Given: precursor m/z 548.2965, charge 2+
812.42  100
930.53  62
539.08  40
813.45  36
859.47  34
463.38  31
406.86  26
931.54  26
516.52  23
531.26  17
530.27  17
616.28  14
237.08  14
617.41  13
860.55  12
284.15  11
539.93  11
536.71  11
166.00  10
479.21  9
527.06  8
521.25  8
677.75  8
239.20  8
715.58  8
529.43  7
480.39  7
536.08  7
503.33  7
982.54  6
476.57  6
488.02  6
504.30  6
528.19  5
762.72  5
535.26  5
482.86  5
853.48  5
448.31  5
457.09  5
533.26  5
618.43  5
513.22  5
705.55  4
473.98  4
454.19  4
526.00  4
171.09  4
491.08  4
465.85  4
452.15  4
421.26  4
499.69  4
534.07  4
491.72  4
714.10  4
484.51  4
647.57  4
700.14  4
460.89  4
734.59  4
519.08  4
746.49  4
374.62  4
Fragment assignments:
| m/z | ion |
|---|---|
| 166.00 | y1 +M(ox) |
| 237.08 | y2 +A |
| 479.21 | y4 +EL |
| 616.28 | y5 +H |
| 812.42 | y7 +PV |
| 406.86 | y7²⁺ |
| 463.38 | y8²⁺ +L |
| 982.54 | y9 +G |
| 491.72 | y9²⁺ |
| 171.09 | b2 +IG |
| 284.15 | b3 +L |
| 617.41 | b6 +PVH |
| 746.49 | b7 +E |
| 859.47 | b8 +L |
| 930.53 | b9 +A |
| 539.08 | parent-H2O²⁺ |
| 618.43 | b6 iso1 |
| 813.45 | y7 iso1 |
| 860.55 | b8 iso1 |
| 931.54 | b9 iso1 |
Top candidate: IGLPVHELAM(ox) (almost certain, 99%)
Modified residues: oxidation on M10 | Calculated mass: 1094.5794 Da | Precursor mass error: -0.9 ppm | Explained intensity: 62% | Observed mass: 1094.578 Da | Cleavage: one end was not made by the enzyme

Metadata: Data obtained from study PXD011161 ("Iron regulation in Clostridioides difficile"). The sample was taken from Clostridioides difficile 050-P50-2011. The study examines how Clostridioides difficile adapts to iron limitation and what role the ferric uptake regulator Fur plays, using transcriptomics, proteomics and metabolomics. Wild type and a fur mutant were grown in minimal medium with low (0.2 µM) or high (15 µM) iron and harvested in exponential phase. Experimental condition: material: cells (cytoplasmic proteome); genotype: wild type; treatment: high iron; dose: 15 µM iron; time: exponential growth phase; medium: Clostridium difficile minimal medium (CDMM). The enzyme used for digestion was trypsin. Data were collected with CID fragmentation on LTQ Orbitrap Elite. MS2 resolution: low (0.5 m/z tolerance).